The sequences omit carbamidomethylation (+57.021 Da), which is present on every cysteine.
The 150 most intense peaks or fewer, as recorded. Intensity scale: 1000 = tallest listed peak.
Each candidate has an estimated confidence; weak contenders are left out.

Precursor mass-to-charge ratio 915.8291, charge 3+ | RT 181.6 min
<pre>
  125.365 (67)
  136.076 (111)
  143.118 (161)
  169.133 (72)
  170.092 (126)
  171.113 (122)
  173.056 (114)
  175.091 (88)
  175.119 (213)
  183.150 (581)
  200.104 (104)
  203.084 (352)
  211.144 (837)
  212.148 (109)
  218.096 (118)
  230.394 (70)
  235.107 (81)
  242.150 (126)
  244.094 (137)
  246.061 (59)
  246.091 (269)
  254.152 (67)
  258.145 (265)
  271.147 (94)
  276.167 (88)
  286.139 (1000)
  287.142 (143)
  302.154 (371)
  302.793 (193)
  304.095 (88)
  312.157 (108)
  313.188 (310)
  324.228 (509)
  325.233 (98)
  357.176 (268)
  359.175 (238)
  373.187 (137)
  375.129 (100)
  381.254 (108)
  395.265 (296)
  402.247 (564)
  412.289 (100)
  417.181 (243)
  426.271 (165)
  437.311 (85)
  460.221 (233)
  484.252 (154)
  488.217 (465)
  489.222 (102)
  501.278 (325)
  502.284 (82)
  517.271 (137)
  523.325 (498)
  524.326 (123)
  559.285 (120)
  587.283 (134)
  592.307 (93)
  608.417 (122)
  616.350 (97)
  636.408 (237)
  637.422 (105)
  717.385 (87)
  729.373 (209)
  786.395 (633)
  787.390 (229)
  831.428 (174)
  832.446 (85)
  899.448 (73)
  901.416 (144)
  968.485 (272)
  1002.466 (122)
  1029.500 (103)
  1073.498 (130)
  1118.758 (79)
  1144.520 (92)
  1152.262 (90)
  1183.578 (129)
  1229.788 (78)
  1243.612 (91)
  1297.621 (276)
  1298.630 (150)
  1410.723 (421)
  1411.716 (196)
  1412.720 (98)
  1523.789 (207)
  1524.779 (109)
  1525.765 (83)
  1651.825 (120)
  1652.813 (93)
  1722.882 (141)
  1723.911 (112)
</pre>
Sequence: DGLMAVLPIIAQIINSQHNTVDQVR [confident]
Molecular formula: C119H201N35O37S
Theoretical neutral mass: 2744.4643 Da
Cleavages seen: 18 of 24
Neutral mass: 2744.465 Da
Peaks accounted for: 173.056 (b2), 175.119 (y1), 258.145 (a3), 286.139 (b3), 287.142 (b3 iso1), 302.154 (int(GLM)), 313.188 (int(IAQ)), 324.228 (int(LPI)), 325.233 (int(LPI) iso1), 373.187 (int(GLMA)), 395.265 (int(PIIA)), 402.247 (y3), 417.181 (b4), 426.271 (int(IIAQ)), 437.311 (int(LPII)), 460.221 (a5), 488.217 (b5), 489.222 (b5 iso1), 517.271 (y4), 523.325 (int(PIIAQ)), 524.326 (int(PIIAQ) iso1), 559.285 (a6), 587.283 (b6), 616.350 (y5), 636.408 (int(PIIAQI)), 717.385 (y6), 831.428 (y7), 968.485 (y8), 1183.578 (y10), 1297.621 (y11), 1298.630 (y11 iso1), 1410.723 (y12), 1411.716 (y12 iso1), 1412.720 (y12 iso2), 1523.789 (y13), 1651.825 (y14), 1722.882 (y15)

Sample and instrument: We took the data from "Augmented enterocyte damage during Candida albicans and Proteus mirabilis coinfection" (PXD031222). Species listed for the study: Candida albicans and Proteus mirabilis HI4320. Sample conditions: strain: HI4320; medium: KBM cell culture medium; treatment: none (unconditioned medium); time: 5 h. Proteolytic enzyme: trypsin. The data come from Q Exactive HF.